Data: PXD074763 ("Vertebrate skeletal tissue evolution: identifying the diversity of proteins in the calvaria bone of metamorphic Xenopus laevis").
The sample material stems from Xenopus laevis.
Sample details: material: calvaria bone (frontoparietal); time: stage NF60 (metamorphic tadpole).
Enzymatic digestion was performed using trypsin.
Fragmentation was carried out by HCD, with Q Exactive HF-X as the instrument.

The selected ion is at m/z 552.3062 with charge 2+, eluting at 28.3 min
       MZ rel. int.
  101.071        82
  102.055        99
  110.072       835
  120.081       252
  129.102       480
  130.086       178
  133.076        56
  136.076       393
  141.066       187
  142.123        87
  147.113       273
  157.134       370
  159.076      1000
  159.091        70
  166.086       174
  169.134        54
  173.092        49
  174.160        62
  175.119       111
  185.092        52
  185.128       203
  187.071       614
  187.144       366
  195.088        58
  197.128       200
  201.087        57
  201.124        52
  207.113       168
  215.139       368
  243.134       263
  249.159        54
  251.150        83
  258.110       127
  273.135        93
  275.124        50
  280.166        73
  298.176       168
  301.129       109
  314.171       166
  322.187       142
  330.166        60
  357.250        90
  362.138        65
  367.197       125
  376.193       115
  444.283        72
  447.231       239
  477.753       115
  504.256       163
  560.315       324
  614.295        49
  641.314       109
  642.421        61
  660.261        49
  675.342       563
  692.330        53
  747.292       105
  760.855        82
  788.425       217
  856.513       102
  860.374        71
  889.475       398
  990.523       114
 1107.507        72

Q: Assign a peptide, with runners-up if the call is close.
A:
* LTTLDLASNR: 99%

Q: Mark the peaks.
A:
- y1, 175.119
- a2, 187.144
- b2-H2O, 197.128
- b2, 215.139
- b3-H2O, 298.176
- TLD internal, 330.166
- y3, 376.193
- y4, 447.231
- y5, 560.315
- y6, 675.342
- y7, 788.425
- y8, 889.475
- y9, 990.523

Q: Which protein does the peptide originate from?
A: Protein phosphatase 1 regulatory subunit 7 (ppp1r7.L, A0A974CW24), residues 297 to 306.